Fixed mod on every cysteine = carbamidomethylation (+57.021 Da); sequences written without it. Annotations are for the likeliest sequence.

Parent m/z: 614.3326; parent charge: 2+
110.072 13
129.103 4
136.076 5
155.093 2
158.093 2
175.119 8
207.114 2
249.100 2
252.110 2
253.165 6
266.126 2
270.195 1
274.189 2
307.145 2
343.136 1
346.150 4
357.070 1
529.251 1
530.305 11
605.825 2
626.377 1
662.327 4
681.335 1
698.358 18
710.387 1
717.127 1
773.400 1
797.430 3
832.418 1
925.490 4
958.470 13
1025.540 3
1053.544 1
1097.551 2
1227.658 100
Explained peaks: 1227.658 = precursor | 698.358 = b6 | 958.470 = y8 | 530.305 = y4 | 175.119 = y1 | 253.165 = b2-NH3 | 925.490 = b8 | 797.430 = b7 | 1097.551 = y9-NH3 | 605.825 = precursor-NH3++ | 158.093 = y1-NH3 | 773.400 = y6 | 1053.544 = b9 | 270.195 = b2 | 681.335 = b6-NH3
Leading candidate: IRGQQDVQQR
Reliability: 0.99
Modifications: none
Precursor error: +2.2 ppm
Bond coverage: 6 of 9
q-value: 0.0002
From protein: Probable prefoldin subunit 2 (726085, A0A7M7GSN0)
Protein's organism: Apis mellifera
Measured neutral mass: 1226.651 Da

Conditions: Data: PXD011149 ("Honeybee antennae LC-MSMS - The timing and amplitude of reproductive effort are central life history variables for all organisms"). The material is from Apis mellifera. Protein digestion was performed with trypsin. Data acquired on Q Exactive.